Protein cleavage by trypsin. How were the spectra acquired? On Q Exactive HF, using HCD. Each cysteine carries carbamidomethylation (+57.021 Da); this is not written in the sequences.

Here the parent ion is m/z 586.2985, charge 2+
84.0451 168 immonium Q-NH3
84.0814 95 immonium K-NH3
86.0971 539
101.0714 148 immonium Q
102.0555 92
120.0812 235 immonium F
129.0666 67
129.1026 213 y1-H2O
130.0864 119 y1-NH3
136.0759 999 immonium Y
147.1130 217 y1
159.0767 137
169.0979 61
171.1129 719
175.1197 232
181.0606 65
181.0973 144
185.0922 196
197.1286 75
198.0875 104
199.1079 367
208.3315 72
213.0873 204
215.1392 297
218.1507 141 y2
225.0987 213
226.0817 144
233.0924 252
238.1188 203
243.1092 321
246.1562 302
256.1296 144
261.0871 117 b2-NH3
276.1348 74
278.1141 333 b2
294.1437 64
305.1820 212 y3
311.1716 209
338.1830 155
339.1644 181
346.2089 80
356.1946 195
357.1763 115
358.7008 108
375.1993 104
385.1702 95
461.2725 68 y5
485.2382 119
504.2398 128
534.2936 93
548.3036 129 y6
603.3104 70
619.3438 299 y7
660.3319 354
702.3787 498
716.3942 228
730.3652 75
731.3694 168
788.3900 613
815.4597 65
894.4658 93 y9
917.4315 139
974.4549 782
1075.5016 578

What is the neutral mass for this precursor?
M = (m/z − 1.00728) × 2 = 1170.582 Da.

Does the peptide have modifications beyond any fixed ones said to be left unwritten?
None to report.

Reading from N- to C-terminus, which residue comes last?
Lysine, K.

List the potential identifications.
#1 YNFQASGVSAK (99%)

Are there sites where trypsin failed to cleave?
It has none.

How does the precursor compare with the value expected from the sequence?
The expected m/z is 586.2907, making the error +13.2 ppm.